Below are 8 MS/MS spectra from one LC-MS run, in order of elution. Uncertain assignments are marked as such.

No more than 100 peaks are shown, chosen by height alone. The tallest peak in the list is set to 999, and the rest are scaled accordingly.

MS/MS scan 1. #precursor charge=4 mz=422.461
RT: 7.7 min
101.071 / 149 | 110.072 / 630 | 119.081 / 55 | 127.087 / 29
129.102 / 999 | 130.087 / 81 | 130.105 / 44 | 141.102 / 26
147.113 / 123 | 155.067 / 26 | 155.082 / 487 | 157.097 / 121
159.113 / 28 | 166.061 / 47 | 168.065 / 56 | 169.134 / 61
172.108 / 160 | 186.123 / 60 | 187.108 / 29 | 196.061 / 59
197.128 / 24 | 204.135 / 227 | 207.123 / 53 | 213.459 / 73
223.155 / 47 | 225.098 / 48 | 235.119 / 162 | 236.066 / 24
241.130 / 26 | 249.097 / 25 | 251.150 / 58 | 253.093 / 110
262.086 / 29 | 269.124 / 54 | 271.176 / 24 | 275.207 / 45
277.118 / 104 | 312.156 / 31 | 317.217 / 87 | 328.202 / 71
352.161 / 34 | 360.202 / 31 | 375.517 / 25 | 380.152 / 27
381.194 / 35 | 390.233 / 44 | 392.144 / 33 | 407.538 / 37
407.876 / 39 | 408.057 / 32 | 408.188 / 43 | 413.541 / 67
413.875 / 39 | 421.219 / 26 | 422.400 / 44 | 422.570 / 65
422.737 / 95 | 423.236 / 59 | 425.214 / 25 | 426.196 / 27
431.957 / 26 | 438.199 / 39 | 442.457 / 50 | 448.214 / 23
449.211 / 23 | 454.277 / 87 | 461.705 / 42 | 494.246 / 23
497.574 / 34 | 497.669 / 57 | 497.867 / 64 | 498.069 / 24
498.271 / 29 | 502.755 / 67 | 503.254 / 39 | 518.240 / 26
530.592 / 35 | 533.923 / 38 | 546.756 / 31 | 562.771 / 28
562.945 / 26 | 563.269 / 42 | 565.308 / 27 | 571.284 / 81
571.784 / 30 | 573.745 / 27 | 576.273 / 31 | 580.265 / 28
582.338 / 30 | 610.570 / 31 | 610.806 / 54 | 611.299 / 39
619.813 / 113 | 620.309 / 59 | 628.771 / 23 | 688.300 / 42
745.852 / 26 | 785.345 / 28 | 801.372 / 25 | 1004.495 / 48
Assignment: PVDHPHGGGNHQHIGK
Match confidence: 99%
Intensity explained: 52%; Bonds covered: 12 of 15; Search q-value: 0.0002; Protein: Large ribosomal subunit protein uL2B (RPL2B, P0CX46); Protein's organism: Saccharomyces cerevisiae; Observed mass: 1685.815 Da
Peak assignments:
ion	m/z
y1-H2O	129.102
immonium H	110.072
y2	204.135
immonium Q	101.071
y1	147.113
y12 2+	619.813
y3	317.217
y4	454.277
y11 2+	571.284
y1-NH3	130.087
y10 2+	502.755
y12 3+	413.541
a2	169.134
y2-H2O	186.123
y12 2+ 13C	620.309
y10	1004.495
y1-H2O 13C	130.105
y12 3+ 13C	413.875
y10 2+ 13C	503.254
y12-NH3 2+	611.299
y11 3+	381.194
y15 3+	530.592
internal VDH	352.161
y14 3+	497.574
y6 2+	360.202
b3	312.156
y5	582.338
y11 2+ 13C	571.784
y2-NH3	187.108
y3 2+	159.113
y11-NH3 2+	562.771
y5-NH3	565.308
a4	421.219
parent 3+	562.945
y14 2+	745.852
b2	197.128
b4	449.211
y10-NH3 2+	494.246

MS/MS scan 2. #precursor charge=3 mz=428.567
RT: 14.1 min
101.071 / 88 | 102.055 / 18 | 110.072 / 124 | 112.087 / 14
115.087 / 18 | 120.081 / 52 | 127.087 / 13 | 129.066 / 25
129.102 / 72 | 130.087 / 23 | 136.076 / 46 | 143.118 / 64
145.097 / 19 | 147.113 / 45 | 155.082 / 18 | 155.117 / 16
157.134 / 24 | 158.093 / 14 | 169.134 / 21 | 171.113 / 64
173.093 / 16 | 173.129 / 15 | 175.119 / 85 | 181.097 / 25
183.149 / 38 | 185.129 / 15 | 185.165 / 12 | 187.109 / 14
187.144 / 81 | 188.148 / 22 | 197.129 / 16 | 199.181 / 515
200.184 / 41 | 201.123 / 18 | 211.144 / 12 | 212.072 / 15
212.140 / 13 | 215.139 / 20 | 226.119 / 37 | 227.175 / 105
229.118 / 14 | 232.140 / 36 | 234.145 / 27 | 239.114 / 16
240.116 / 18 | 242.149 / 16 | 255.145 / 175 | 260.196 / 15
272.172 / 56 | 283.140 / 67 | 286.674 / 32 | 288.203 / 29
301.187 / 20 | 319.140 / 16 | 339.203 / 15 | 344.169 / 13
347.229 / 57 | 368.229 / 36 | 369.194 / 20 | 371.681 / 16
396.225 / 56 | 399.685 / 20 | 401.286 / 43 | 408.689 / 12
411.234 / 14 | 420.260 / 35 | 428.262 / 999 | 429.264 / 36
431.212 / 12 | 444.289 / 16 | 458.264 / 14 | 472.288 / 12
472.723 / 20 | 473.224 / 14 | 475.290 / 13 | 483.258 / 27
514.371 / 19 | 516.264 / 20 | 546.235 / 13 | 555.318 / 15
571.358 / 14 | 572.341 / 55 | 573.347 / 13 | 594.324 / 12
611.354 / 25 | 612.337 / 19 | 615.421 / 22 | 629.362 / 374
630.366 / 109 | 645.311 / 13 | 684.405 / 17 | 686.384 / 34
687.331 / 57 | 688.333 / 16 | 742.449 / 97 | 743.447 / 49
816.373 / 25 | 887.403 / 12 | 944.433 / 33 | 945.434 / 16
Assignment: IILGAEGNFHGR
Match confidence: 99%
Intensity explained: 26%; Bonds covered: 9 of 11; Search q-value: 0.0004; Protein: Ornithine aminotransferase (CAR2, P07991); Protein's organism: Saccharomyces cerevisiae; Observed mass: 1282.679 Da
Peak assignments:
ion	m/z
a2	199.181
immonium H	110.072
b2	227.175
y1	175.119
y6	687.331
immonium F	120.081
a2 13C	200.184
y2	232.140
y9	944.433
y7	816.373
y9 2+	472.723
y3	369.194
y4	516.264
y7-H2O 2+	399.685
immonium E	102.055
y6 13C	688.333
internal LGA	242.149
internal GNF	319.140
y9 13C	945.434
y1-NH3	158.093
y9 2+ 13C	473.224
immonium R-NH3	112.087
y6 2+	344.169
y7 2+	408.689
y8	887.403

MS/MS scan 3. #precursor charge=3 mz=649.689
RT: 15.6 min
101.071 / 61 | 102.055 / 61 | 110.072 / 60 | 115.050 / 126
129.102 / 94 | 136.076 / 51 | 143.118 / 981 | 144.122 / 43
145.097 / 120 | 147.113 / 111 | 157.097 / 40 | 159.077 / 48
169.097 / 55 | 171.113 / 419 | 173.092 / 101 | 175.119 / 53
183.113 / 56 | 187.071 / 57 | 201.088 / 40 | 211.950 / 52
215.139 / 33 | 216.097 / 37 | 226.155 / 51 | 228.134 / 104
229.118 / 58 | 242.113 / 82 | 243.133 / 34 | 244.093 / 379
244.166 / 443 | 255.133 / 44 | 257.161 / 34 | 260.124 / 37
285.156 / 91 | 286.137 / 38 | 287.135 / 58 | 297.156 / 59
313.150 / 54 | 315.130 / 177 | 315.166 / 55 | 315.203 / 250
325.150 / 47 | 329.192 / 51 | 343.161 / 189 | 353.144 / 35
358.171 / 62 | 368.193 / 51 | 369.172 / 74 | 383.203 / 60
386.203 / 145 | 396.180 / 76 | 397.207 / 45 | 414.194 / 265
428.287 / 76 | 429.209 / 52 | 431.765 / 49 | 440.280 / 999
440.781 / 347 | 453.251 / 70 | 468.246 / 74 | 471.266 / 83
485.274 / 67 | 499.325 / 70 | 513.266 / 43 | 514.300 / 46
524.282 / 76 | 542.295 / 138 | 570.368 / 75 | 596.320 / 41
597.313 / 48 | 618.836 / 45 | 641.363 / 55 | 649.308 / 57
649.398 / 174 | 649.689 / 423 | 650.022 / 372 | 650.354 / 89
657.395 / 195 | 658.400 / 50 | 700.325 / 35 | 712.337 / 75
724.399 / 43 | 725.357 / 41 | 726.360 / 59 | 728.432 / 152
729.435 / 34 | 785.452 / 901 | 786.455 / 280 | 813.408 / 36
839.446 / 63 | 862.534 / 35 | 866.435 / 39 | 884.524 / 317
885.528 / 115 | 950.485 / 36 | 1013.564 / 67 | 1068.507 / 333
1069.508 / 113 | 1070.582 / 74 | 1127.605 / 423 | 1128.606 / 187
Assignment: GATNRPDQIDPAILRPGR
Match confidence: 30%
Not ruled out: anything else, 70%
Observed mass: 1946.045 Da
Peak assignments:
ion	m/z
y8 2+	440.280
parent 3+	649.689
parent 3+ 13C	650.022
y8 2+ 13C	440.781
b10	1068.507
b10 13C	1069.508
parent 3+ 13C2	650.354
b7	712.337
a2	101.071
y1	175.119
y3	329.192
y8-NH3 2+	431.765
b6	597.313
y13 2+	724.399
y8-NH3	862.534

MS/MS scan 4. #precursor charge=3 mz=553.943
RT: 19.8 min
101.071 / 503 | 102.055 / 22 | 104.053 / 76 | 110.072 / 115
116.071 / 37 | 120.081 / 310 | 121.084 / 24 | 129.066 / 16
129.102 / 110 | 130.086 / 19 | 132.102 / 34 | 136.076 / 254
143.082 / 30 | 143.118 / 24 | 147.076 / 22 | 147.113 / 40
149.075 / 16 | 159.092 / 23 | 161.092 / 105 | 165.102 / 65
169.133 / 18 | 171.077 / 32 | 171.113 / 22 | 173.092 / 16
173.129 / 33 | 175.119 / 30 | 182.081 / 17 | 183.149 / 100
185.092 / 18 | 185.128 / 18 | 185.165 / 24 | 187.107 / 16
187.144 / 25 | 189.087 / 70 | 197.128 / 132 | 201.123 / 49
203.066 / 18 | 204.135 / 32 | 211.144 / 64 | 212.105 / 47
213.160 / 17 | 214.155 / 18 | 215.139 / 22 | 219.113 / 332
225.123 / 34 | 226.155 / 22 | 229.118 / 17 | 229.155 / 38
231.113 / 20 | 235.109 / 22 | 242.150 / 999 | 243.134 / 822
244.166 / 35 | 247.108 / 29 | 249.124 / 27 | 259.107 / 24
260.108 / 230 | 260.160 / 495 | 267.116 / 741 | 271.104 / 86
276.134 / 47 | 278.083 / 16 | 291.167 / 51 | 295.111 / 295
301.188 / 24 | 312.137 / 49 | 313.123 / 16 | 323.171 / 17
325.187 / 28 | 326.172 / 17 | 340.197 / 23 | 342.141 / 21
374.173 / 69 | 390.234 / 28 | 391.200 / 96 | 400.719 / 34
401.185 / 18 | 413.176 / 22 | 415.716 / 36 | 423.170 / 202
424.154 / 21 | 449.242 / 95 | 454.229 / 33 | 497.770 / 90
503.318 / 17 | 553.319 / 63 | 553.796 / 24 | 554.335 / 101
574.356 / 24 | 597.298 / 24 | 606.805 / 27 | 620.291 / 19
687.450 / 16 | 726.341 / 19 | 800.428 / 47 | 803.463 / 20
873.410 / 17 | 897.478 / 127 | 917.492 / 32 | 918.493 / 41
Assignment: FQTAPNKFEALAAHD
Match confidence: 80%
Not ruled out: anything else, 20%
Observed mass: 1658.807 Da
Peak assignments:
ion	m/z
immonium Q	101.071
immonium F	120.081
immonium H	110.072
y2	271.104
b2	276.134
y11 2+	606.805
y6	597.298
b2-NH3	259.107
immonium F 13C	121.084
y4	413.176
immonium E	102.055
y3	342.141
y7	726.341
y8	873.410

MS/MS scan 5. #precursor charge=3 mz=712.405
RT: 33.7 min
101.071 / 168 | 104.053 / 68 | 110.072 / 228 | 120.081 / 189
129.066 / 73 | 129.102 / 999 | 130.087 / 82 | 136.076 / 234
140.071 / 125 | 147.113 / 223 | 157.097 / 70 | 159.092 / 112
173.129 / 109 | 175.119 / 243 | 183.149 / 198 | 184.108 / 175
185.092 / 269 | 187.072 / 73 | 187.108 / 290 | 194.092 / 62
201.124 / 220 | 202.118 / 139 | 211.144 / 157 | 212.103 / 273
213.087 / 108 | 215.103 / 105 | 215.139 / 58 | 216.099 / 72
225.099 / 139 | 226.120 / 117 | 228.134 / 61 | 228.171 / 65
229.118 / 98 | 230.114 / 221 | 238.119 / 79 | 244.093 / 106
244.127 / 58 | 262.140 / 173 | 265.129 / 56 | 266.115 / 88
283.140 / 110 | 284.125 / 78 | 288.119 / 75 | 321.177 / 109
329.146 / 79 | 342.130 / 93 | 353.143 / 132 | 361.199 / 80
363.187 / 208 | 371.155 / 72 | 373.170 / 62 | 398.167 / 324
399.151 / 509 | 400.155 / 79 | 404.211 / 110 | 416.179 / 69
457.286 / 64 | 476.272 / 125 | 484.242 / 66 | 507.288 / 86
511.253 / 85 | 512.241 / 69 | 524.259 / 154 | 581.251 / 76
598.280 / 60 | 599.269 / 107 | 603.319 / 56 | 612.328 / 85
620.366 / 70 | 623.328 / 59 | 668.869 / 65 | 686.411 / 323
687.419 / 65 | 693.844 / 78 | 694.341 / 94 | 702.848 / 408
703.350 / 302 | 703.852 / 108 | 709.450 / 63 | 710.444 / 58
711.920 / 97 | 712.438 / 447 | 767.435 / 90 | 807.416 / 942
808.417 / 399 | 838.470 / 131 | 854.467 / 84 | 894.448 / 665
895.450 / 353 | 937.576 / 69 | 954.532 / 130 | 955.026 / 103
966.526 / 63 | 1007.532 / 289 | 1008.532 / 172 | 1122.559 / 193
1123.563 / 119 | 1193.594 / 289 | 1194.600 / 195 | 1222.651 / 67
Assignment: KVTVIGGHSGE(cam)TIIPIITDK
Match confidence: 35%
Not ruled out: KVTVIGGH(cam)SGETIIPIITDK, 35%; anything else, 30%
Same sequence; the site is what is uncertain.
Observed mass: 2134.193 Da
Peak assignments (first sequence):
ion	m/z
y1-H2O	129.102
y6	686.411
immonium H	110.072
y1	147.113
y3	363.187
y2	262.140
b2-NH3	211.144
y18 2+	954.532
y4	476.272
y18 2+ 13C	955.026
b12 2+	612.328
y16 2+	854.467
y1-NH3	130.087
b2	228.171
y6 13C	687.419
b13 2+	668.869
y2-H2O	244.127
b12-H2O 2+	603.319

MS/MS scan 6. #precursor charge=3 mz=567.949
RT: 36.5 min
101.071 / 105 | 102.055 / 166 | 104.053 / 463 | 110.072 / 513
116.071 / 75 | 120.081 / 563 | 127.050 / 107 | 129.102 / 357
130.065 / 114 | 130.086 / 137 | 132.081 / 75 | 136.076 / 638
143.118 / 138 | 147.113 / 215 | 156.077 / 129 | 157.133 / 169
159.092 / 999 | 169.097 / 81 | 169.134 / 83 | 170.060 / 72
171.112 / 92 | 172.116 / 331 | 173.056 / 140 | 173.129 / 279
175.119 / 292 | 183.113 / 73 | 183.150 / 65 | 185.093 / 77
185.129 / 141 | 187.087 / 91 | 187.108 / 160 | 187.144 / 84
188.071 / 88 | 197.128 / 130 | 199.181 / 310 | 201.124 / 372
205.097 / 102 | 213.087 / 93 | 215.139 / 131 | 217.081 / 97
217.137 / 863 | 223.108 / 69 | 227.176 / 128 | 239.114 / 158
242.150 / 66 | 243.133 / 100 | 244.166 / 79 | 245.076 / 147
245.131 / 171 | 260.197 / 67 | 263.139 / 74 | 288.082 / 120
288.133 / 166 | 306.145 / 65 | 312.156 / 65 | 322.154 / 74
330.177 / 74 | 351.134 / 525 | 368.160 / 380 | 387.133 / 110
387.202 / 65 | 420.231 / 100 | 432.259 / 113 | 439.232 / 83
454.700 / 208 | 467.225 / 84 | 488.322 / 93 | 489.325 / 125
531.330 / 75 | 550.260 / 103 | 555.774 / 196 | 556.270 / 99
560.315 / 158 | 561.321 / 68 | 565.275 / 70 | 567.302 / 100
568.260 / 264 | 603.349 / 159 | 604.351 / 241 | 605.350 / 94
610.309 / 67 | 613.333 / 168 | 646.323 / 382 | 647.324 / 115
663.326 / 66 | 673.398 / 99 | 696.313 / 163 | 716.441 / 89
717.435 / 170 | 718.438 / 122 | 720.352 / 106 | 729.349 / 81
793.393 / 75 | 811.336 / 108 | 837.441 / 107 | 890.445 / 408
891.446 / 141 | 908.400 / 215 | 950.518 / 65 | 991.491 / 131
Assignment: MLESIHTPFPEC(cam)IK
Match confidence: 99%
Intensity explained: 32%; Bonds covered: 8 of 13; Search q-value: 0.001; Protein: Polyol phosphate phosphatase PYP1 (PYP1, P53981); Protein's organism: Saccharomyces cerevisiae; Observed mass: 1700.825 Da
Peak assignments:
ion	m/z
a2	217.137
immonium F	120.081
immonium H	110.072
immonium M	104.053
y7	890.445
y5	646.323
y1-H2O	129.102
y1	147.113
y9-H2O 2+	555.774
b2	245.131
immonium E	102.055
y7 13C	891.446
y1-NH3	130.086
y8	991.491
y5 13C	647.324
internal PEC(cam)	387.133
y12-H2O 2+	720.352
y3	420.231
internal ESIH	467.225
internal SIHT	439.232
y6	793.393
y2	260.197

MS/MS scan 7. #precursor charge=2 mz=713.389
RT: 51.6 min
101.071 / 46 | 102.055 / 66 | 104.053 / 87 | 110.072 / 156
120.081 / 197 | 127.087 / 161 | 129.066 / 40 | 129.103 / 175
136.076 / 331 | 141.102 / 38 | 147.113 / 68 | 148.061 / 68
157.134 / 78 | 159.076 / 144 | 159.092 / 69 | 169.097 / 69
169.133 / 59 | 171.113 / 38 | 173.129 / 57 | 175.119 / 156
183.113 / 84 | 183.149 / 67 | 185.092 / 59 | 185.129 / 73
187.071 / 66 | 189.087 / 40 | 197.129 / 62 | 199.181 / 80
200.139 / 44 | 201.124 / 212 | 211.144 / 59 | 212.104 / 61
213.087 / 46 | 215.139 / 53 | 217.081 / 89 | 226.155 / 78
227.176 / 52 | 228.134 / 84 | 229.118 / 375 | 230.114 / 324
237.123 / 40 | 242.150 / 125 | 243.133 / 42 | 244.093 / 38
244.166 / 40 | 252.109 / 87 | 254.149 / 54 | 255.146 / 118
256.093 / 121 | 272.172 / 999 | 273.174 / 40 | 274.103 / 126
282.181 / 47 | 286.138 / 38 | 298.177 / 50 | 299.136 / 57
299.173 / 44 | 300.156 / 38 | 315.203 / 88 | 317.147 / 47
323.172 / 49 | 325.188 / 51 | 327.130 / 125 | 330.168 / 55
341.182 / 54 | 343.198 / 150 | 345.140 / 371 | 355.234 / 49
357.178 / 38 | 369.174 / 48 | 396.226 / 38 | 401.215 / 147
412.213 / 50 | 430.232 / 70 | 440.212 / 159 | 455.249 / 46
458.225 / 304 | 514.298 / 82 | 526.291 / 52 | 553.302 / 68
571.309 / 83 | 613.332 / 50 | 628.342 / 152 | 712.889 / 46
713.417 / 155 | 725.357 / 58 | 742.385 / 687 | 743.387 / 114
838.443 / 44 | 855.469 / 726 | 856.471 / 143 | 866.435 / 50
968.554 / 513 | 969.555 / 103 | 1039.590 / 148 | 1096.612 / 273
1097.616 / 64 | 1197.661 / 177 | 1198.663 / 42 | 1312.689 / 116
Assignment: IDTGALINNLEPR
Match confidence: 99%
Intensity explained: 71%; Bonds covered: 12 of 12; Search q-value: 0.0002; Protein: Ubiquitin carboxyl-terminal hydrolase RPN11 (RPN11, P43588); Protein's organism: Saccharomyces cerevisiae; Observed mass: 1424.763 Da
Peak assignments:
ion	m/z
y2	272.172
y7	855.469
y6	742.385
y8	968.554
b2	229.118
internal DTGA	345.140
internal TGA	230.114
b5	458.225
y10	1096.612
a2	201.124
y11	1197.661
b5-H2O	440.212
y1	175.119
y5	628.342
internal TGAL	343.198
y9	1039.590
y3	401.215
internal TG	159.076
y7 13C	856.471
internal DTG	274.103
internal GAL	242.150
internal DTG-H2O	256.093
y2-NH3	255.146
y12	1312.689
y6 13C	743.387
y8 13C	969.555
internal DT	217.081
internal IN	228.134
b6	571.309
y4	514.298
internal LI-CO	199.181
internal AL-CO	157.134
internal AL	185.129
a5	430.232
b6-H2O	553.302
immonium E	102.055
y10 13C	1097.616
internal TGA-H2O	212.104
y6-NH3	725.357
b3	330.168
internal LE-CO	215.139
internal LI	227.176
internal GALI	355.234
b4-H2O	369.174
internal GA-CO	101.071
internal IN-CO	200.139
y7-NH3	838.443
internal LE	243.133
y11 13C	1198.663
internal DT-CO	189.087
y2 13C	273.174
internal GA	129.066
internal NLE	357.178

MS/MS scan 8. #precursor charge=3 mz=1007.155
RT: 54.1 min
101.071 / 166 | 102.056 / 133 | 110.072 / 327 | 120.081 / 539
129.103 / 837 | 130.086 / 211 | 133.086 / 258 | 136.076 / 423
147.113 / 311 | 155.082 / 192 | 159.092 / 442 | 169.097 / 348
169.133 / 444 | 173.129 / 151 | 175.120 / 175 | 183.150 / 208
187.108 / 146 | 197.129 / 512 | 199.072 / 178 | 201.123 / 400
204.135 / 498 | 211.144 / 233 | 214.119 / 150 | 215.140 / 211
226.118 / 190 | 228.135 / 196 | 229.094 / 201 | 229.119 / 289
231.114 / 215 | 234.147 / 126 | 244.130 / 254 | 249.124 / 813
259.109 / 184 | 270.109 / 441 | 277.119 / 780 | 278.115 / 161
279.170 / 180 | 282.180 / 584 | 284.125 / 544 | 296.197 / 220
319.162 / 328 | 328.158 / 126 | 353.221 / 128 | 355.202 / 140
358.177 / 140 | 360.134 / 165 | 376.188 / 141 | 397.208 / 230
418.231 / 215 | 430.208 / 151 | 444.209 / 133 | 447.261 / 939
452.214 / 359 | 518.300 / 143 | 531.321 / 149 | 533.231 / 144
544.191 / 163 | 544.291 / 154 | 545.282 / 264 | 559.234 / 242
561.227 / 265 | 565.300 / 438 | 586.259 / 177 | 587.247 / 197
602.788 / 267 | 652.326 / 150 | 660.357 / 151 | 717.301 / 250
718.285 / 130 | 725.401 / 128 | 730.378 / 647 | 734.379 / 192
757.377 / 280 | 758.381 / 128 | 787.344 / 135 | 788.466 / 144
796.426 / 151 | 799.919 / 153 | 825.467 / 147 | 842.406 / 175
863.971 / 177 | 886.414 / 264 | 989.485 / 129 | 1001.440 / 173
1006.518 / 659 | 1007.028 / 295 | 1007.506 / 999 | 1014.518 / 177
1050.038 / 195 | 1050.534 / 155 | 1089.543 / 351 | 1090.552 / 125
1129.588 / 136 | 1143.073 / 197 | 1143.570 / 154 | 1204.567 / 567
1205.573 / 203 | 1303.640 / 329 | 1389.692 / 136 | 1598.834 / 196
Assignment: EFVNNMWAWDKPVVVN(deam)GEDKEIVDGK
Match confidence: 99%
Intensity explained: 40%; Bonds covered: 15 of 25; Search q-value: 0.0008; Protein: Elongation factor 1-gamma 2 (TEF4, P36008); Protein's organism: Saccharomyces cerevisiae; Observed mass: 3018.443 Da
Peak assignments:
ion	m/z
y1-H2O	129.103
a2	249.124
b2	277.119
y11	1204.567
immonium F	120.081
y2	204.135
immonium W	159.092
y10	1089.543
y12	1303.640
y3	319.162
y1	147.113
y11 2+	602.788
b6-H2O	717.301
internal WAWD	559.234
internal PVV	296.197
y4	418.231
y1-NH3	130.086
y11 13C	1205.573
b5-NH3	587.247
y20 2+	1143.073
y15	1598.834
y19 2+	1050.038
b2-H2O	259.109
b5-H2O	586.259
y16 2+	863.971
y18 2+	1014.518
internal NNM	360.134
y19 2+ 13C	1050.534
y20 2+ 13C	1143.570
y15 2+	799.919
internal WDK	430.208
y6	660.357
y12 2+	652.326
y2-NH3	187.108
b3	376.188
b3-H2O	358.177
a1	102.056
b6-NH3	718.285
y10 13C	1090.552

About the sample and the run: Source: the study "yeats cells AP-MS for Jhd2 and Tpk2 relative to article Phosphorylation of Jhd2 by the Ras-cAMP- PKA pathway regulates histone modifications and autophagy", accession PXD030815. The origin of the sample is Saccharomyces cerevisiae. The study asks how glucose availability, via the Ras-cAMP-PKA pathway, regulates histone H3K4 trimethylation through phosphorylation of the demethylase Jhd2 by the PKA subunit Tpk2. Affinity purification-mass spectrometry of tagged Jhd2 and Tpk2 from yeast was used to find interacting proteins and to map Jhd2 phosphorylation sites (S321, S340). Sample details: material: affinity-purified protein complexes from cell lysate; medium: YPD rich medium; time: grown to OD600 1.0; extract: anti-FLAG or IgG bead affinity purification, on-bead trypsin digest. The digestion used trypsin. The fragmentation method was HCD, and the measurements were made on Q Exactive HF.